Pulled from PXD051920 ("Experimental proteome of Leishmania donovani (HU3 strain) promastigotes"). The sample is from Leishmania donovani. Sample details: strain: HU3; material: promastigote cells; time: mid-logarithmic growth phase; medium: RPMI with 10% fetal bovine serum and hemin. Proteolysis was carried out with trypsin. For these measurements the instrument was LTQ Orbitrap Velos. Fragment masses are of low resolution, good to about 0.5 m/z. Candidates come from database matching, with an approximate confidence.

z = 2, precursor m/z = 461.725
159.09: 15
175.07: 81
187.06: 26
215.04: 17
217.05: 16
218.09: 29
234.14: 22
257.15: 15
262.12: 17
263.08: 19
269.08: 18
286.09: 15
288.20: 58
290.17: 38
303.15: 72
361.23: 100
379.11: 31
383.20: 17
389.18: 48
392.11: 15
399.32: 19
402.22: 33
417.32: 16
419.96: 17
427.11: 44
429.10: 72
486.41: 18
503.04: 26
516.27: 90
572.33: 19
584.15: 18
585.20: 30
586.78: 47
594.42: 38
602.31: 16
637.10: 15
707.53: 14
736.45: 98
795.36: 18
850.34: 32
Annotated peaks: y6 (736.45), y4 (516.27), y1 (175.07), y2 (303.15), y3 (402.22), b2 (187.06), y7-H2O++ (417.32), b6-H2O (602.31), y2-NH3 (286.09), a2 (159.09)
Ranking:
1. ADGYNVQR (prob. 99%)
Mods: none
Molecular formula: C38H59N13O14
Matched intensity: 34%
Cleavages seen: 5 of 7
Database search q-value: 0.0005
Neutral mass: 921.435 Da
Residues the ladder does not order: A1-D2, G3-Y4